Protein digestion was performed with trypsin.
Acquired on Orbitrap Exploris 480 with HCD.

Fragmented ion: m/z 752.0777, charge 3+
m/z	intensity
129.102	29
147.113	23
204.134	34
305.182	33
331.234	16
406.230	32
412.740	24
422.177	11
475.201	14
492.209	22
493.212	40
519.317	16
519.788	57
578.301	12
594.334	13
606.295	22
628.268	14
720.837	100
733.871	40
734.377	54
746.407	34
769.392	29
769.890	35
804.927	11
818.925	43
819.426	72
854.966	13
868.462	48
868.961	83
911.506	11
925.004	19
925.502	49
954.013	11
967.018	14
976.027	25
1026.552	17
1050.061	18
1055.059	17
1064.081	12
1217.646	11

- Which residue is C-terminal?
  Lysine, i.e. K.

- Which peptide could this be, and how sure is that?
    RPVSRLDVDQQGDAVVITTGK | 99%

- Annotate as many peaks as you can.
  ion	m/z
y1-H2O	129.102
y1	147.113
y2	204.134
y3	305.182
y4	406.230
b7 2+	412.740
y5	519.317
b9 2+	519.788
b13 2+	733.871
b13 2+ isotope	734.377
p-NH3 3+	746.407
b14 2+	769.392
b14 2+ isotope	769.890
b15 2+	818.925
b15 2+ isotope	819.426
b16 2+	868.462
b16 2+ isotope	868.961
b17 2+	925.004
b18-NH3 2+	967.018

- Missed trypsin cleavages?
  Uncut after R5; total 1.